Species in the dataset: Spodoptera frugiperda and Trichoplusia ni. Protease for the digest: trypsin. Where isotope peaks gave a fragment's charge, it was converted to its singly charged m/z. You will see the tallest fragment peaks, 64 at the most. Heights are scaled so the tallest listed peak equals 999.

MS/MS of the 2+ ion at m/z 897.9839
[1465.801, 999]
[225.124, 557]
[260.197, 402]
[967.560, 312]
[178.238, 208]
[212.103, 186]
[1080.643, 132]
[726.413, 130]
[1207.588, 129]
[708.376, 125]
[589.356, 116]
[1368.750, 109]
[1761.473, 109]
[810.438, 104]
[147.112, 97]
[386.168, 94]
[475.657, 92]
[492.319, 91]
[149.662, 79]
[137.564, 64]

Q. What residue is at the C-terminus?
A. Lysine, i.e. K.

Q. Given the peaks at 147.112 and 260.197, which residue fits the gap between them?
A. The two peaks differ by 113.085; this matches leucine or isoleucine (L/I), residue mass 113.084.

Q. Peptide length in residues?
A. 16 residues.

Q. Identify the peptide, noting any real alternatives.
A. (+42.01)-SLSPNSSILQHTIDLK
Probability correct: 99%

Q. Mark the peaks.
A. 147.11 y1+, 212.10 int PN, 225.12 b2-H2O+, 260.20 y2+, 386.17 int SPNS, 589.36 y5+, 726.41 y6+, 967.56 y8+, 1080.64 y9+, 1368.75 y12+, 1465.80 y13+

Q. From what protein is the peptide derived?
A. Transmembrane protein 209 (LOC113507403, A0A7E5WYW5, Trichoplusia ni), residues 2 to 17.

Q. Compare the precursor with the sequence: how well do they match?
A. Error in ppm: +0.5 (calculated m/z 897.9834).

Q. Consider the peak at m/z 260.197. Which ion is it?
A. m/z 260.197 corresponds to y2+, i.e. the last 2 residues (LK), charge 1+.

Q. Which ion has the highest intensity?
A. The m/z 1465.801 peak is y13+, meaning the last 13 residues (PNSSILQHTIDLK), charge 1+.